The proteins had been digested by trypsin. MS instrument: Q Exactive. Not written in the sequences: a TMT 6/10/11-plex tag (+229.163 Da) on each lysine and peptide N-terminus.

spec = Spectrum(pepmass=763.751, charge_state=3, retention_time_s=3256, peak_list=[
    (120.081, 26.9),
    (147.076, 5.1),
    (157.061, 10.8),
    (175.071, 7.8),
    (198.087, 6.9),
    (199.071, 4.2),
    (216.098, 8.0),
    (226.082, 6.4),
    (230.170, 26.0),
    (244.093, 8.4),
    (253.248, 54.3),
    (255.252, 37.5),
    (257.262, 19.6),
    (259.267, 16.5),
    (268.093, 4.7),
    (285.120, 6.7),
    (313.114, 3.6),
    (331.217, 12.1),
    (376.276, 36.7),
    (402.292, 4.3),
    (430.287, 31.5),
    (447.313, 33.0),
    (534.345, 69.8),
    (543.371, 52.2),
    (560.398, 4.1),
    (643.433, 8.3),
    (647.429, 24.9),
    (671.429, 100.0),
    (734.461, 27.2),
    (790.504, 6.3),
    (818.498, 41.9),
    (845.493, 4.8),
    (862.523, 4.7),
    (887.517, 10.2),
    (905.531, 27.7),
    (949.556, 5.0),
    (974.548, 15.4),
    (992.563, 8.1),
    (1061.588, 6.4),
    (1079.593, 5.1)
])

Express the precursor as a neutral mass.
A neutral mass of 2288.231 Da follows from (m/z − 1.00728) × 3.

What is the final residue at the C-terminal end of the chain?
K, lysine.

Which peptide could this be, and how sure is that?
1. TVLQFSSSSSSSQSLSAK | 0.99

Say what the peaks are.
376.276,y1
447.313,y2
534.345,y3
647.429,y4
734.461,y5
862.523,y6
949.556,y7
331.217,b1
430.287,b2
543.371,b3
671.429,b4
818.498,b5
905.531,b6
992.563,b7
1079.593,b8
845.493,y6-NH3
887.517,b6-H2O
974.548,b7-H2O
1061.588,b8-H2O
402.292,a2
643.433,a4
790.504,a5
147.076,int. SS-CO
157.061,int. SS-H2O
175.071,int. SS
198.087,int. SQ-H2O
216.098,int. SQ
120.081,immonium F
230.170,cleaved tag

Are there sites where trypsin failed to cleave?
It has none.

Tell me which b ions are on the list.
b1, b2, b3, b4, b5, b6, b7 and b8.